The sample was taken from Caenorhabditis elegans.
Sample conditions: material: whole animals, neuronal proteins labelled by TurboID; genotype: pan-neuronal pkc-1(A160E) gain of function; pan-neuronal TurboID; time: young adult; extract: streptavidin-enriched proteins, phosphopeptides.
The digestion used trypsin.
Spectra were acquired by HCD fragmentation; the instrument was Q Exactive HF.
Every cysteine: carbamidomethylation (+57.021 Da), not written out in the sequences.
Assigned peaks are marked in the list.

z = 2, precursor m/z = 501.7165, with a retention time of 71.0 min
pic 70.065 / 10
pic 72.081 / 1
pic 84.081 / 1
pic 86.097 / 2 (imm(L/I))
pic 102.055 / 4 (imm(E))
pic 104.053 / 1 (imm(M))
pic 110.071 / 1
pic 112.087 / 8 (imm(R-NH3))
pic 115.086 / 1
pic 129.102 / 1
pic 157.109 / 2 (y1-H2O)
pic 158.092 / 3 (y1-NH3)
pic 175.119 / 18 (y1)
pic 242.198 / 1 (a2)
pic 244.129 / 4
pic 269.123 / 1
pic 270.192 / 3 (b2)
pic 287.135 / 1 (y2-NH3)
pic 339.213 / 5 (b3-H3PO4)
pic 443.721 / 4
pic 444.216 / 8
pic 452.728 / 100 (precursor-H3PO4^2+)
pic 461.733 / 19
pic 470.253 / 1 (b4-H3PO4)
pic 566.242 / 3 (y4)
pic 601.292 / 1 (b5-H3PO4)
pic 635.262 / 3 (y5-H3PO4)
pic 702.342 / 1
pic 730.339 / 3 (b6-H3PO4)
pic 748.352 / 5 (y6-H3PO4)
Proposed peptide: RLS(+79.97)MMER
Certainty: 0.99
Other possibilities: n/a
Monoisotopic mass: 1001.4188 Da; Mass error: -0.3 ppm; Explained intensity: 76%; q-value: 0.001; Organism: Caenorhabditis elegans; Observed mass: 1001.418 Da; Order taken from the database: R1-L2, M4-E6